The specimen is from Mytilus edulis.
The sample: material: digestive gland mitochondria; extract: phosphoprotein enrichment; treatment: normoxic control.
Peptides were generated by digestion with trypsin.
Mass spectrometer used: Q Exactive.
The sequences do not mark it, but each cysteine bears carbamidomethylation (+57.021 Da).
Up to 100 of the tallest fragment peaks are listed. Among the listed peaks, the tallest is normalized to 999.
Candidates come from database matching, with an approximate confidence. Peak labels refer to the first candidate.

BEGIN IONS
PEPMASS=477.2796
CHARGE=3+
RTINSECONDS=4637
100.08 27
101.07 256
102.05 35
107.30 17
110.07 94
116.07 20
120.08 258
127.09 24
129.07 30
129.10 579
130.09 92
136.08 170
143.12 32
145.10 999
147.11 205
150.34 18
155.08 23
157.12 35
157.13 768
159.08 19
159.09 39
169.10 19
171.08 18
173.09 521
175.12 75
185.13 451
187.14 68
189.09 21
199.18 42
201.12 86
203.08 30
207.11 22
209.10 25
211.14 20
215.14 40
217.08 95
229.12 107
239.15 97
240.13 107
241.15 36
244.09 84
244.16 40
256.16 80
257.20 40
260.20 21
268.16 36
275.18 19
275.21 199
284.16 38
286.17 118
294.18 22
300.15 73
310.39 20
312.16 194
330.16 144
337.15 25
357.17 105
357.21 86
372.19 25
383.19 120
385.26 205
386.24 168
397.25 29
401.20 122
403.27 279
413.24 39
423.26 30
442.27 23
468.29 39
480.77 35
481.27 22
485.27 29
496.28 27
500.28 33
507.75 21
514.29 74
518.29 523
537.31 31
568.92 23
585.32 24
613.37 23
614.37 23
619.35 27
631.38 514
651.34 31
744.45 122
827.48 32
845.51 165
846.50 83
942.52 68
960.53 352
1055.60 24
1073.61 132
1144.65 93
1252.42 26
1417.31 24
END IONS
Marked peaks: {"147.11": "y1+", "260.20": "y2+", "845.51": "y8+", "423.26": "y8++", "960.53": "y9+", "480.77": "y9++", "1073.61": "y10+", "537.31": "y10++", "357.21": "b3+", "585.32": "b5+", "129.10": "y1-H2O+", "130.09": "y1-NH3+", "827.48": "y8-H2O+", "942.52": "y9-H2O+", "1055.60": "y10-H2O+", "211.14": "b2-NH3+", "284.16": "b5-H2O++", "102.05": "E immonium"}
First choice: KVEIDDSIAAKIK
Certainty: highly likely
Calculated mass: 1428.8188 Da | Precursor mass error: -1.3 ppm | Bond coverage: 5 of 12 | Protein: SMCHD1 (MEDL_46647, A0A8S3TRU6) | Protein's organism: Mytilus edulis | Measured neutral mass: 1428.817 Da